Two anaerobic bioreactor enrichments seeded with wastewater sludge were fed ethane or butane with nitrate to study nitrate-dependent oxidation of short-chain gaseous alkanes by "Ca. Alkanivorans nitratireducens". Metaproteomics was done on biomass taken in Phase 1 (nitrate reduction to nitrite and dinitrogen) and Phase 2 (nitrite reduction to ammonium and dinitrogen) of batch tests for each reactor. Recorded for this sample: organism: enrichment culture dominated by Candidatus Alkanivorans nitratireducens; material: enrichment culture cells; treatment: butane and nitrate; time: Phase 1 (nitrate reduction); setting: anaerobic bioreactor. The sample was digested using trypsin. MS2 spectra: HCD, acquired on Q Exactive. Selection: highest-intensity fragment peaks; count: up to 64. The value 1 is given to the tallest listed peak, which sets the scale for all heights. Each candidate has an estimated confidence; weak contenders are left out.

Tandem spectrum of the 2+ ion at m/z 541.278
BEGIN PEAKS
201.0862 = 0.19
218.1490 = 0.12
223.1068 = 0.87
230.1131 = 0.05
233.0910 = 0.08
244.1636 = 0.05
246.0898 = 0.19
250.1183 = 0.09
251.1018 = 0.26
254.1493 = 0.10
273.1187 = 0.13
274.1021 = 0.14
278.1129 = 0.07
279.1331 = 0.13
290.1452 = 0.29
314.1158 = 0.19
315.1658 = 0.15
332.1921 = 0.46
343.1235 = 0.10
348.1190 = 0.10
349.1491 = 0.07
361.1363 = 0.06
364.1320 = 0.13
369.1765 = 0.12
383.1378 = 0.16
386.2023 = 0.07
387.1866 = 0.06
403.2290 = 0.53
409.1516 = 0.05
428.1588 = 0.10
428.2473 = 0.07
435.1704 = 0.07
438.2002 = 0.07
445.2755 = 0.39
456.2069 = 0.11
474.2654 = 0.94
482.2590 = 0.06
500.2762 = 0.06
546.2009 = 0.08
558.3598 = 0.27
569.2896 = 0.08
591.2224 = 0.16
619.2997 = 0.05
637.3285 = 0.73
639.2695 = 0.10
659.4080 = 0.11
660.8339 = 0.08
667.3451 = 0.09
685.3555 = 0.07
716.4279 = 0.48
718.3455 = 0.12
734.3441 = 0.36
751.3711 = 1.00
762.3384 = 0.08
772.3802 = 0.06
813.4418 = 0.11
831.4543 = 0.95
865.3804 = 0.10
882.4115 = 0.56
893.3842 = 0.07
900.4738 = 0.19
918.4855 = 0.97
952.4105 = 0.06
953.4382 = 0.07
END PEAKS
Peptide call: YSDGTILNAK
Match confidence: 50%
Lower-ranked matches: YSDGTLLNAK, probability 50%
The I/L forms fit the peaks equally well.
Identified fragments for the first candidate:
y9 918.49
y8 831.45
a2 223.11
y7 716.43
y3 332.19
y4 445.28
y5 558.36
b2 251.10
y9-H2O 900.47
y3-NH3 315.17
DGT internal 274.10
y2 218.15
y8-H2O 813.44
y6 659.41
b3-H2O 348.12
b2-H2O 233.09
y4-NH3 428.25
DGTI internal 387.19
SDGT internal 361.14